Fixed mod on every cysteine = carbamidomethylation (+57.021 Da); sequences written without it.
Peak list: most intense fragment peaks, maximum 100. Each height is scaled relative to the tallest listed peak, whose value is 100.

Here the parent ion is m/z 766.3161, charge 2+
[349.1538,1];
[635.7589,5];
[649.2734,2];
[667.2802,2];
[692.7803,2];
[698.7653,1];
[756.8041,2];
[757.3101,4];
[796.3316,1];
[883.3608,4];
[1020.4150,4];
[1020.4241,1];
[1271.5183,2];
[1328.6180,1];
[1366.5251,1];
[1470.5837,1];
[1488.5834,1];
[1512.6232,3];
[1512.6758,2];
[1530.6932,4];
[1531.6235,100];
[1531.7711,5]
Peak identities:
- y5, 667.28
- y6, 796.33
- y7, 883.36
- y8, 1020.42
- y10 2+, 635.76
- y11 2+, 692.78
- b3, 349.15
- b5, 649.27
- y11-H2O, 1366.53
- precursor-H2O 2+, 757.31
- precursor, 1531.62
Proposed peptide: FNSYHSETEMMR
Probability: 99%
Modifications: none | Backbone bonds with an ion: 7 of 11 | Measured neutral mass: 1530.618 Da

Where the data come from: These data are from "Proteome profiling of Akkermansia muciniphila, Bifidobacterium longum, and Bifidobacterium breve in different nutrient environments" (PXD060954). The sample is from Akkermansia muciniphila ATCC BAA-835. The study asks how glycans shape growth and protein expression of Akkermansia muciniphila, Bifidobacterium breve and Bifidobacterium longum in monoculture and pairwise co-culture. Cultures were grown anaerobically for 24 h in BHI base medium alone or with glucose + N-acetylglucosamine, mucin or arabinoxylan, with three biological replicates each, and analysed by label-free proteomics. Recorded for this sample: strain: ATCC BAA-835; treatment: monoculture; medium: BHI base medium; material: cell pellet; time: 24 h. The proteins had been digested by trypsin. MS used: timsTOF Pro.